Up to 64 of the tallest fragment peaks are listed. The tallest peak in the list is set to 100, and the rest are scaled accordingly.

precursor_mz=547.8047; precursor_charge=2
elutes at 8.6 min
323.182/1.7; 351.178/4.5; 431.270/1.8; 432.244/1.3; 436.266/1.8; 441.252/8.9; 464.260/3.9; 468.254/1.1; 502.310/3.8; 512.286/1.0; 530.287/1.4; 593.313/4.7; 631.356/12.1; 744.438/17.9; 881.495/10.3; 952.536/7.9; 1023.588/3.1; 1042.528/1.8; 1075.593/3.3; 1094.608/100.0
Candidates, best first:
#1 AAAHLEAGAKR: 99%
Mods: none
Precursor error: -4.0 ppm
Matched intensity: 97%
Species: Caulobacter vibrioides
Marked peaks: y4 (431.270); y5 (502.310); y6 (631.356); y7 (744.438); y8 (881.495); y8^2 (441.252); y9 (952.536); y10 (1023.588); y10^2 (512.286); b4 (351.178); b5 (464.260); b6 (593.313); y8-H2O^2 (432.244); y9-NH3^2 (468.254); a4 (323.182); a5 (436.266); precursor (1094.608)

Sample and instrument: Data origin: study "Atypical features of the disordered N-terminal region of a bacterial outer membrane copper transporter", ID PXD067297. The sample was obtained from Caulobacter vibrioides NA1000. Sample details: strain: NA1000; medium: PYE. The proteins underwent trypsin digestion. Data were collected on timsTOF Pro.